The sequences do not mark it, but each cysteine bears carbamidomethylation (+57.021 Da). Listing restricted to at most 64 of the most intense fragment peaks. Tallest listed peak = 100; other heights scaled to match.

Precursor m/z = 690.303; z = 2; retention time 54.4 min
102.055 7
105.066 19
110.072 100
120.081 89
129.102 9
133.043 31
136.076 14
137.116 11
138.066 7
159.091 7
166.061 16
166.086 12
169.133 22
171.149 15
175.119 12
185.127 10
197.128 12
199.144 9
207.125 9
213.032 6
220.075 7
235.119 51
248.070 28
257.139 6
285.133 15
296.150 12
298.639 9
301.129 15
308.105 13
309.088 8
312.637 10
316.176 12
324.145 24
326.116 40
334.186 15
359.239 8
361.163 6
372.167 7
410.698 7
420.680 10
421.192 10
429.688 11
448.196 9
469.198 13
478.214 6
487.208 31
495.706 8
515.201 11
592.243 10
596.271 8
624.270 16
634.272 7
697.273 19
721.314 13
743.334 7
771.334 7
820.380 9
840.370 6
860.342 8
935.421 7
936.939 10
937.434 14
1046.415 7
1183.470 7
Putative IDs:
1. VPHWYHFSCF (firm, 99%)
Chemical formula: C68H82N16O14S
Theoretical neutral mass: 1378.5917 Da
Share of listed intensity explained: 53%
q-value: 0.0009
Measured neutral mass: 1378.591 Da
Residues whose order the peaks leave open: V1-P2, F7-S8
Identified fragments:
ion	m/z
imm H	110.07
imm F	120.08
imm C(cam)	133.04
imm Y	136.08
imm W	159.09
y1	166.09
a2	169.13
b2	197.13
y2-H2O	308.11
b3-H2O	316.18
y2	326.12
b3	334.19
internal HFS	372.17
b6++	410.70
internal YHF	448.20
internal HWY	487.21
y8++	592.24
internal HWYH	624.27
internal WYHF	634.27
y5	697.27
internal PHWYH	721.31
b6	820.38
y6	860.34
y7	1046.42
y8	1183.47

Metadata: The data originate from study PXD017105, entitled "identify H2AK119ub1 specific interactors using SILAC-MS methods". Organism(s): Homo sapiens. SILAC-labelled 293T nuclear extract; pull-down with biotinylated H2A or H2AK119ub1 mononucleosomes on streptavidin beads; light and heavy eluates combined, in-gel digested; nano-LC-MS/MS on Easy nLC 1000 with Q Exactive. The sample: strain: HEK293T; material: nuclear extract pull-down; extract: mononucleosome pull-down, in-gel digest; bait: H2AK119ub1 mononucleosome and unmodified H2A mononucleosome mixed. Protein cleavage by trypsin. These are HCD spectra acquired on Q Exactive.